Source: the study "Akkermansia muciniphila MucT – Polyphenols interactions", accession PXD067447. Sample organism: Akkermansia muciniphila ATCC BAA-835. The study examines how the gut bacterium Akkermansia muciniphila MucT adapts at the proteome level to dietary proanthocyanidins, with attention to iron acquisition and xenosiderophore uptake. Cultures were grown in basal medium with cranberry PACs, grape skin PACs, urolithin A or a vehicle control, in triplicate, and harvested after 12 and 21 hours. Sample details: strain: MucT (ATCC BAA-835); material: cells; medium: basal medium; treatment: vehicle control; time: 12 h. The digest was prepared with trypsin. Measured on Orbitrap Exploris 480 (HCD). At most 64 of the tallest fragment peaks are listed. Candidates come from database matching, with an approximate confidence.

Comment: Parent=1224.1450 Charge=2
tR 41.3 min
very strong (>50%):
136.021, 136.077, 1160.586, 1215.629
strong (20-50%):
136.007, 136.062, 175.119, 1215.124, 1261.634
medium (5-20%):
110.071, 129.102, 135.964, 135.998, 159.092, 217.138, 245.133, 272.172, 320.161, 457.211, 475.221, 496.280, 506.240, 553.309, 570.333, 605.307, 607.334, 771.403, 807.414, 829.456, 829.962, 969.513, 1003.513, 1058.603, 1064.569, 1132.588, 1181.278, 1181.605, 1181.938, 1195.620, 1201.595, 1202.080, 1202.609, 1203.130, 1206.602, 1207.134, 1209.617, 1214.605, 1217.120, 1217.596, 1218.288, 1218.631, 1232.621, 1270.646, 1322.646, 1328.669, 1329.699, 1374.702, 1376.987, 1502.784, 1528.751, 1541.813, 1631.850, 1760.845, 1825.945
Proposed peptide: GYVWVNGINVGRYWNVGPQLR, probability 0.90
Formula: C114H167N33O28; Calculated monoisotopic mass: 2446.2658 Da; Matched intensity: 39%; Organism: Akkermansia muciniphila; Precursor neutral mass: 2446.275 Da; Residues the ladder does not order: Y2-V3, N6-N9, V10-R12, W14-V16, G17-L20
Fragment assignments:
- 136.077: Imm-Y
- 159.092: Imm-W
- 175.119: y1
- 320.161: b3
- 496.280: y4-NH3
- 506.240: b4
- 553.309: y5-NH3
- 570.333: y5
- 605.307: b5
- 771.403: y13-NH3++
- 969.513: y8
- 1003.513: b9
- 1064.569: y18++
- 1132.588: y9
- 1195.620: y20++
- 1215.124: precursor-H2O++
- 1215.629: precursor-NH3++
- 1328.669: y11-NH3
- 1541.813: y13-NH3
- 1760.845: b15-H2O
- 1825.945: y16-NH3
Probably mixed in: MIETITEEQLTPQQAEFWVR, 2+, precursor 1225.12. Ions: b2 245.133, b4 475.221, y4 607.334, y6 807.414, y9 1160.586, y10 1261.634